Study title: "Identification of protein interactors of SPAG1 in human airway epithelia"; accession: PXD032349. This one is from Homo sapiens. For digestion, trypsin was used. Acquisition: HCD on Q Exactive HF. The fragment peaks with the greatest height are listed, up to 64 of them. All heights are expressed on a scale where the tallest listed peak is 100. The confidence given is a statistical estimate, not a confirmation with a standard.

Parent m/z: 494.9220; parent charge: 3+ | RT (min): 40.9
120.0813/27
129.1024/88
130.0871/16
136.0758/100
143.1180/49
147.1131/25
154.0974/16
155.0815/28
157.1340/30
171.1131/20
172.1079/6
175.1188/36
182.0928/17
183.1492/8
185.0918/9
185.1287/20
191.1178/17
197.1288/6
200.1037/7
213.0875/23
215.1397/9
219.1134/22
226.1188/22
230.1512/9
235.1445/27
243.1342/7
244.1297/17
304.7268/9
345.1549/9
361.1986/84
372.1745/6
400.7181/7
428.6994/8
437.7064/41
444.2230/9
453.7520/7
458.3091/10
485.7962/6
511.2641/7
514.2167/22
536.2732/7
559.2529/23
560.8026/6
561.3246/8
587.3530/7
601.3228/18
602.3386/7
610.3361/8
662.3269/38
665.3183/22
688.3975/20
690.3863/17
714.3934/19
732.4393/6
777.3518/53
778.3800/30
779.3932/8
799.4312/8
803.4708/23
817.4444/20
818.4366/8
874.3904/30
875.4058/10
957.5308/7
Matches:
1. QAYVDKLEELM[Oxidation]K: 99%
Modified residues: oxidation on M11
Calculated mass: 1481.7436 Da
Intensity explained: 31%
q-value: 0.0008
Species: Homo sapiens
Order not fixed by the main ion series: Q1-A2, K6-L7, E9-M11
Fragment ions: 129.1024 [y_1-H2O], 130.0871 [y_1-NH3], 136.0758 [Y immonium], 147.1131 [y_1], 172.1079 [a_2], 182.0928 [b_2-H2O], 200.1037 [b_2], 230.1512 [y_2-CH4SO], 345.1549 [b_3-H2O], 372.1745 [internal LEE], 400.7181 [b_7-H2O^2], 444.2230 [b_4-H2O], 453.7520 [y_7^2], 511.2641 [y_8^2], 536.2732 [y_4], 559.2529 [b_5-H2O], 560.8026 [y_9^2], 601.3228 [y_5-CH4SO], 665.3183 [y_5], 818.4366 [b_7], 957.5308 [y_8-CH4SO]